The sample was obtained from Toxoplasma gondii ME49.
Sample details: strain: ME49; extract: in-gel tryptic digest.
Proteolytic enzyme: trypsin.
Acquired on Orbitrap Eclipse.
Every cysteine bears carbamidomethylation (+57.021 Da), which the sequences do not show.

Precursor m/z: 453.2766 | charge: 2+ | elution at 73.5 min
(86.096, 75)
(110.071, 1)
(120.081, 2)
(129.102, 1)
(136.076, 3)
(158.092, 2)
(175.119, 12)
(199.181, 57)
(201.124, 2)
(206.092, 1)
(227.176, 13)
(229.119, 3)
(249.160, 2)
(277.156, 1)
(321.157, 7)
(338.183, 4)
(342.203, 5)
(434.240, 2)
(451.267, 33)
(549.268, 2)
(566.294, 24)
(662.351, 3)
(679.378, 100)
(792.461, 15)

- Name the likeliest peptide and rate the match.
  LILDLYR [very strong, 99%]

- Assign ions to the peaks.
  {"y5": 679.378, "L/I immonium": 86.096, "a2": 199.181, "y3": 451.267, "y4": 566.294, "y6": 792.461, "b2": 227.176, "y1": 175.119, "y2-17": 321.157, "internal ILD": 342.203, "y2": 338.183, "Y immonium": 136.076, "y5-17": 662.351, "internal LD": 229.119, "y3-17": 434.240, "y1-17": 158.092, "y4-17": 549.268, "internal LD-28": 201.124, "internal LY-28": 249.160, "internal LY": 277.156}